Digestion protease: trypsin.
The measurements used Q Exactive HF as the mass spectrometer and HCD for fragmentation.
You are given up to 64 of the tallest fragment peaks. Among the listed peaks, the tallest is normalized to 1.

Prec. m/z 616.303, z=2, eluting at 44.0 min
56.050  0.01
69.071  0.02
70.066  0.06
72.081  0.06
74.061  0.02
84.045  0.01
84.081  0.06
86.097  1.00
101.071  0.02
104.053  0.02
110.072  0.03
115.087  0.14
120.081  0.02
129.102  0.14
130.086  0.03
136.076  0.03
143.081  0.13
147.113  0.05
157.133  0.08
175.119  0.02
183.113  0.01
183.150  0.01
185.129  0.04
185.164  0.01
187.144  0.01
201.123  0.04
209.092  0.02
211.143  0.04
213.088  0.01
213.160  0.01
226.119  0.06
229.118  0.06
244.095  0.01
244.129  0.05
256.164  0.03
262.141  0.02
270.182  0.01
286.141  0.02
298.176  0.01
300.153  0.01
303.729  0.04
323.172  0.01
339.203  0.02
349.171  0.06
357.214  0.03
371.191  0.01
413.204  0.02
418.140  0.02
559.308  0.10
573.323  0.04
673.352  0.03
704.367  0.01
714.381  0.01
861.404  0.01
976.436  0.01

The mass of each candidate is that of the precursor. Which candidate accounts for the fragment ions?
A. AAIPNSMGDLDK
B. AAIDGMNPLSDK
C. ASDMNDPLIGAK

B, namely AAIDGMNPLSDK.

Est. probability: 99%
Interpreted peaks: imm(P) = 70.066, imm(K-NH3) = 84.081, imm(L/I) = 86.097, imm(M) = 104.053, a2 = 115.087, y1-H2O = 129.102, y1-NH3 = 130.086, b2 = 143.081, y1 = 147.113, int AI-CO = 157.133, int LS-H2O = 183.113, int PL-CO = 183.150, int AI = 185.129, int LS = 201.123, int PL = 211.143, int ID = 229.118, y2-H2O = 244.129, b3 = 256.164, y2 = 262.141, int IDG = 286.141, int PLS = 298.176, int AID = 300.153, y3 = 349.171, b4 = 371.191, int PLSD = 413.204, int DGMN = 418.140, y5 = 559.308, y6 = 673.352, y8 = 861.404, y9 = 976.436